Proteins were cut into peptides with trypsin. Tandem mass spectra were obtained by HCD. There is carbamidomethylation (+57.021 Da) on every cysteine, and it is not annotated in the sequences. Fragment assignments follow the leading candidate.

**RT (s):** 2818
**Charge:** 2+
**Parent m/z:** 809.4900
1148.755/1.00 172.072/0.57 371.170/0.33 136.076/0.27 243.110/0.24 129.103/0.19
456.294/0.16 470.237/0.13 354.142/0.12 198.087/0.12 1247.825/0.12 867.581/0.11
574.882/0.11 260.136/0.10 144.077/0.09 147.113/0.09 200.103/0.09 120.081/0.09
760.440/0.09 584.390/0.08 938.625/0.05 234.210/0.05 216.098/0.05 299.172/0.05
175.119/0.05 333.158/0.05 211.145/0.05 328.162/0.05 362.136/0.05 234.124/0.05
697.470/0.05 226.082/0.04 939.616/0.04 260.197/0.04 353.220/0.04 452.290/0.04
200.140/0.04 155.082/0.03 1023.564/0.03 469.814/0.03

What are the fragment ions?
175.12 = y1 +R | 456.29 = y4 +PLA | 584.39 = y5 +K | 697.47 = y6 +I | 867.58 = y8 +AV | 938.63 = y9 +A | 469.81 = y9^2 | 1148.76 = y11 +PL | 574.88 = y11^2 | 1247.83 = y12 +V | 172.07 = b1 +(+43.01)-Q | 243.11 = b2 +A | 371.17 = b3 +Q | 470.24 = b4 +V | 226.08 = b2-NH3 | 354.14 = b3-NH3 | 144.08 = a1 | 200.10 = int AQ | 211.15 = int PL | 299.17 = int AQV | 353.22 = int PLAA | 452.29 = int PLAAV

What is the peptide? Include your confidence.
(+43.01)-QAQVPLAAVIKPLAR
Match confidence: confident, 99%

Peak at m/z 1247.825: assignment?
What appears at m/z 1247.825 is y12, namely the last 12 residues (VPLAAVIKPLAR), charge 1+.